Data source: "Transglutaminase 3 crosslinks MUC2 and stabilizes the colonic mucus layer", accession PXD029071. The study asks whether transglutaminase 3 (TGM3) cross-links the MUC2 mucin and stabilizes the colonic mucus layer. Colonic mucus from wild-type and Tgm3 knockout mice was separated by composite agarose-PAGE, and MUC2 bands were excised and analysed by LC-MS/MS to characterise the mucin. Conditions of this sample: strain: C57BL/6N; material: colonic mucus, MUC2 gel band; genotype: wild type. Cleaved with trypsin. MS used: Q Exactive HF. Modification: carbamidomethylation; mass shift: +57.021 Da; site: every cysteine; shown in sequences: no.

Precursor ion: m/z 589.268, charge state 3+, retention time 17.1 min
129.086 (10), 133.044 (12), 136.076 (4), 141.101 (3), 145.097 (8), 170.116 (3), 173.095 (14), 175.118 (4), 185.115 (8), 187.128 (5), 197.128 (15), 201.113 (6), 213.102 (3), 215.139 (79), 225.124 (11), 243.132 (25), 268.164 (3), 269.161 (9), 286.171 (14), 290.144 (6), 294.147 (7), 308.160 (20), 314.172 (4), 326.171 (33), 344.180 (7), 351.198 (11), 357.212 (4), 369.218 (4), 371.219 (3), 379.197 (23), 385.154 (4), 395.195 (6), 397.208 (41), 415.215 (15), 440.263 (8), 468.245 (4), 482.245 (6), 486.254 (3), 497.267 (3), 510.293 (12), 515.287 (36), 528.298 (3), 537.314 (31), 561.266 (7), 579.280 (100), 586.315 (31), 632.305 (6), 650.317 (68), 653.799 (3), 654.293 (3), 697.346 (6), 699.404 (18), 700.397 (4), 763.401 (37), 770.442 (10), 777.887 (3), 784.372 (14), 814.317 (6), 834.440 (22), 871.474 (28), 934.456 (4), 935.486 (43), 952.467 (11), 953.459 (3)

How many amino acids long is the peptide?
Peptide length = 16 residues.

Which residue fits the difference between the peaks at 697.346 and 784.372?
Measured gap 87.026 versus residue mass 87.032: a match to serine (S).

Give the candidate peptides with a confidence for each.
ELCGPPCPASCPPPAR, 0.99

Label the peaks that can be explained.
y1 (175.118) | y4 (440.263) | y5 (537.314) | y5++ (269.161) | y6 (697.346) | y7 (784.372) | y9 (952.467) | y12++ (653.799) | b2 (243.132) | b6 (654.293) | b7 (814.317) | y9-H2O (934.456) | b2-H2O (225.124) | b3-H2O (385.154) | a2 (215.139) | Imm-C(cam) (133.044)

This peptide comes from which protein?
Mucin-2 (Fcgbp, E9Q9C6), residues 1537 to 1552; it is shared, with other genes numbering 1.